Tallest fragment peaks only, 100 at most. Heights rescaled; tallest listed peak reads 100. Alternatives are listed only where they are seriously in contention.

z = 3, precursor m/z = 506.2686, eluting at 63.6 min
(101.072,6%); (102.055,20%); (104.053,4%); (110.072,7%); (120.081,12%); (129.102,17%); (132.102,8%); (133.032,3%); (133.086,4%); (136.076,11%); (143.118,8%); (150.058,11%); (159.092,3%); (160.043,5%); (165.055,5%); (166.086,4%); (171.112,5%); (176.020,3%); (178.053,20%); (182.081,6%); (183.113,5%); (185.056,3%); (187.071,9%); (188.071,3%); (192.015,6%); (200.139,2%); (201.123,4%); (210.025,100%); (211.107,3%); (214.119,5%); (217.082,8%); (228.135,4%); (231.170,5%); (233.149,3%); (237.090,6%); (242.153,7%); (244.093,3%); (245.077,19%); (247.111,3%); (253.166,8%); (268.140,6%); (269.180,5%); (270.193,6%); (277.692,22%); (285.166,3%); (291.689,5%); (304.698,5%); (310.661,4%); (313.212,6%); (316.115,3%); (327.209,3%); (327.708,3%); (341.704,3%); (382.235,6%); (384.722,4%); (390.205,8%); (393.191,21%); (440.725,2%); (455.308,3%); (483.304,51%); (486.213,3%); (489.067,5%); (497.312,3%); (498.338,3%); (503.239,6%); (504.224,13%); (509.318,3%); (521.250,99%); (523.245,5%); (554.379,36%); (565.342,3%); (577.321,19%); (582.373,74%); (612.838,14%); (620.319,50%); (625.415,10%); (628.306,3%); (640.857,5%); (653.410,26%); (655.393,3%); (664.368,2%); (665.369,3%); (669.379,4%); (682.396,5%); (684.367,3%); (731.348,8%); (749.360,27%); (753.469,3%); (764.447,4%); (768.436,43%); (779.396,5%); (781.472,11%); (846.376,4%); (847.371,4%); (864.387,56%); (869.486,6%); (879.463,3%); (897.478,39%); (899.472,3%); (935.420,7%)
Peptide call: LRVNVADEVQRSM
P(correct): 0.99
PTMs: none | Error: +0.8 ppm | Explained intensity: 65% | Bond coverage: 10 of 12 | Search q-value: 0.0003 | Protein match: Beta-adducin (ADD2, P35612) | Residues: 441-453 | Measured neutral mass: 1515.784 Da | Cleavage: one end was not made by the enzyme | Stretches of unproven order: L1-R2, V3-N4
Annotation:
imm. Q 101.07
imm. E 102.06
imm. M 104.05
VA-CO internal 143.12
y1 150.06
VA internal 171.11
AD internal 187.07
VQ-CO internal 200.14
VN internal 214.12
DE-CO internal 217.08
VQ internal 228.14
b4-H2O²⁺ 233.15
y2 237.09
b4²⁺ 242.15
DE internal 245.08
b2-NH3 253.17
b2 270.19
QR internal 285.17
b5²⁺ 291.69
y5²⁺ 310.66
ADE internal 316.12
b6²⁺ 327.21
b7²⁺ 384.72
y3 393.19
b8-NH3²⁺ 440.73
a4 455.31
b4 483.30
y4-H2O 503.24
y4-NH3 504.22
y4 521.25
a5 554.38
b5-NH3 565.34
b5 582.37
y5 620.32
a6 625.42
b11²⁺ 640.86
b6 653.41
b12²⁺ 684.37
y6-H2O 731.35
y6 749.36
b7 768.44
y7-H2O 846.38
y7 864.39
a8 869.49
b8-H2O 879.46
b8 897.48
y8 935.42

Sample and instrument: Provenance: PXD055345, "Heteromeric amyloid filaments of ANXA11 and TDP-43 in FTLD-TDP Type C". Organism: Homo sapiens. Sample details: material: prefrontal cortex, sarkosyl-insoluble filament extract; clinical group: FTLD-TDP type C; extract: sarkosyl-insoluble, chymotrypsin digest; fraction: 3. The proteins had been digested by chymotrypsin. Run on Q Exactive Plus, fragmented with HCD.